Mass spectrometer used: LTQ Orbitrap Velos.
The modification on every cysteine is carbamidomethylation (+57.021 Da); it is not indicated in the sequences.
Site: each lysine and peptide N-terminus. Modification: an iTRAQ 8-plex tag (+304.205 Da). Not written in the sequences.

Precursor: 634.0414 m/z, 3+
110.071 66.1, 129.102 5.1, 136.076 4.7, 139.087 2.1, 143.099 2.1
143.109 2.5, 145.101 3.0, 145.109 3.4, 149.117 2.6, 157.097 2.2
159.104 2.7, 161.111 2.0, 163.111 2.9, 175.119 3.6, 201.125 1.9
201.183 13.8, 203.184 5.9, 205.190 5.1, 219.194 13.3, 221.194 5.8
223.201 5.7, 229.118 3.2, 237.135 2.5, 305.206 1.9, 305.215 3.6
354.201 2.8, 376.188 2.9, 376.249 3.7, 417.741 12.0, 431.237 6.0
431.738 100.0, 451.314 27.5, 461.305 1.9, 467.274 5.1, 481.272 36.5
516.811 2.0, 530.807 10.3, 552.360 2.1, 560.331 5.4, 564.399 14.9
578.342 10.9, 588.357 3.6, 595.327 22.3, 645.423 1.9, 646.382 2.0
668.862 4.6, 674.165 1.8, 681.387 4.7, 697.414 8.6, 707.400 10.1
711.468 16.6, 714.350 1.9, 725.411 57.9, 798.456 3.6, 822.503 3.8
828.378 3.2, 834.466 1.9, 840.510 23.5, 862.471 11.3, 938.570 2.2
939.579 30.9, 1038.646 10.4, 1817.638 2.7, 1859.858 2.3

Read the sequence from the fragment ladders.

The neutral mass of the precursor (m/z 634.0414, 3+) is 1899.102 Da.

y series read C-terminus first; origin at water plus a proton (19.018):
y1 451.314: +432.296 = K(+304.21)
y2 564.399: +113.085 = L/I
y3 711.468: +147.069 = F
y4 840.510: +129.042 = E
y5 939.579: +99.069 = V
y6 1038.646: +99.067 = V
MH+ - last y ion: 861.46 = a gap (residues unknown)

b ions: N-terminus first, starting mass one proton (1.007):
b1 376.249: +375.242 = A with the terminal +304.21
b3 578.342: +202.093 = a mass that would fit A + M, or T + T
b4 725.411: +147.069 = F
b5 862.471: +137.060 = H

From these steps alone: A(202.093 Da)FHVVEFLK. Mass does not tell L from I, so L stands for either.

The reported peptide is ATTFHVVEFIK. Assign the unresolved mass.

Gap 202.093 -> TT (202.095)
Total: 1899.108 Da calculated, 1899.102 Da from the precursor.

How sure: confident
Fragment assignments: 451.314 -> y1 | 564.399 -> y2 | 711.468 -> y3 | 840.510 -> y4 | 939.579 -> y5 | 1038.646 -> y6 | 588.357 -> y7^2 | 376.249 -> b1 | 578.342 -> b3 | 725.411 -> b4 | 862.471 -> b5 | 431.738 -> b5^2 | 481.272 -> b6^2 | 530.807 -> b7^2 | 595.327 -> b8^2 | 668.862 -> b9^2 | 822.503 -> y4-18 | 560.331 -> b3-18 | 707.400 -> b4-18 | 697.414 -> a4 | 834.466 -> a5 | 201.125 -> int(VE-28) | 229.118 -> int(VE) | 237.135 -> int(HV) | 376.188 -> int(VEF) | 110.071 -> imm H | 305.215 -> whole tag